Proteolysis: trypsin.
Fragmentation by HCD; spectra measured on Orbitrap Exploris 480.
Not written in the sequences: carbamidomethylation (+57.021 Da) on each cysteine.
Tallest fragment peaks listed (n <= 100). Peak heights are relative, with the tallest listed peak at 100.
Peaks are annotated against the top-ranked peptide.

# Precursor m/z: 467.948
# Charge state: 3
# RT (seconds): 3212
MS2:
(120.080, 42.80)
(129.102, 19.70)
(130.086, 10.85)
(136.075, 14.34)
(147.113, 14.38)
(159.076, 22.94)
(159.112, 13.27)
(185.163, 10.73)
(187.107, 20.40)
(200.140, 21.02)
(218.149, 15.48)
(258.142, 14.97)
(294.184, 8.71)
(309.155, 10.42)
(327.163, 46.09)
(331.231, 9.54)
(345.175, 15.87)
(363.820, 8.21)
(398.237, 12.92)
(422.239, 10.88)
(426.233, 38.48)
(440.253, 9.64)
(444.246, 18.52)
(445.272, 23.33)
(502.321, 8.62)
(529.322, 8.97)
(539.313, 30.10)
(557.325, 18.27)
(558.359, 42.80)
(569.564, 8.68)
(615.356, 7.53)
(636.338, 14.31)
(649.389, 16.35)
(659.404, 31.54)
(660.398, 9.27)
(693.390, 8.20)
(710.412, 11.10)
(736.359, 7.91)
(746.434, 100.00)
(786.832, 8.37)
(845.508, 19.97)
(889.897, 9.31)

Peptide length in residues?
It has 14 residues.

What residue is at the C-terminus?
Lysine, i.e. K.

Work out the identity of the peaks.
147.113 y1; 218.149 y2; 331.231 y3; 445.272 y4; 558.359 y5; 659.404 y6; 746.434 y7; 845.508 y8; 529.322 y10^2+; 159.076 b2; 258.142 b3; 345.175 b4; 444.246 b5; 557.325 b6; 129.102 y1-H2O; 130.086 y1-NH3; 200.140 y2-H2O; 327.163 b4-H2O; 426.233 b5-H2O; 539.313 b6-H2O; 159.112 internal-VS-CO; 187.107 internal-VS

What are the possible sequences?
- TGVSVLVSTLNIAK, probability 0.99

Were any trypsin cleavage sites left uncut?
No missed sites.

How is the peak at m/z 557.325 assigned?
At m/z 557.325: b6, corresponding to the first 6 residues (TGVSVL), charge 1+.

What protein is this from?
Fatty acid synthase (fasn-1, P91871), residues 2027 to 2040.

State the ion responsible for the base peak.
At m/z 746.434 the ion is y7, which denotes the last 7 residues (STLNIAK), charge 1+.